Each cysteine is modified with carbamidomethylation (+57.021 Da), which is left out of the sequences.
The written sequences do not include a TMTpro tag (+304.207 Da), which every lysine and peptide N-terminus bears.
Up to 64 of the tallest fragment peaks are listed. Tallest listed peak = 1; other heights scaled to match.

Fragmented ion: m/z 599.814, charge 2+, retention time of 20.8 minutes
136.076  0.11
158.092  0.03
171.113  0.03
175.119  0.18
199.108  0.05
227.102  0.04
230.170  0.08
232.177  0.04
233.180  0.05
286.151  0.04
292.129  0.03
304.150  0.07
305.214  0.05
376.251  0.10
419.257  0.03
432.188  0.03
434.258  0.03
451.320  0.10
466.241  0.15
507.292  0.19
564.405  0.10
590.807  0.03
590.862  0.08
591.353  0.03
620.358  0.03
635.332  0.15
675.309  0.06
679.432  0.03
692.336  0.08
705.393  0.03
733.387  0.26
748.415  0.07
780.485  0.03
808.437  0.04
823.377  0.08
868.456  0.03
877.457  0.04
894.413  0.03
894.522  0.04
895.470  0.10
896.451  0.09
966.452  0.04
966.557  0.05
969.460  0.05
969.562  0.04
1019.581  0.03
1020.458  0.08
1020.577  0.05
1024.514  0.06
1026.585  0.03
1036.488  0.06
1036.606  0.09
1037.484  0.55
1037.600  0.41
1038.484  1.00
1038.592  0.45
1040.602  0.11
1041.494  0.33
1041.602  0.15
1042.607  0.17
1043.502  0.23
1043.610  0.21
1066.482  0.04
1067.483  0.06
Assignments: 175.119 is y1, 466.241 is y3, 692.336 is y5, 823.377 is y6, 376.251 is b1, 507.292 is b2, 733.387 is b4, 896.451 is b5, 1024.514 is b6, 158.092 is y1-NH3, 286.151 is y2-NH3, 675.309 is y5-NH3, 705.393 is a4, 868.456 is a5, 590.807 is precursor-H2O(2+), 136.076 is imm(Y), 305.214 is intact tag
Candidates, best first:
1) AMPEYQR [strong, 95%]
PTMs: only the fixed ones; Molecular formula: C46[13C]7H84N12[15N]2O15S; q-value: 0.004; Taxon: Mus musculus; Measured neutral mass: 1197.613 Da; Peptide ends: one end was not made by the enzyme; Order not shown by the fragments: P3-E4

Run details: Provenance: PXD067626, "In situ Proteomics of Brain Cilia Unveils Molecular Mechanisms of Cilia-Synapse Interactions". The sample originates from Mus musculus. Digestion enzyme: trypsin. Precursors were fragmented using HCD.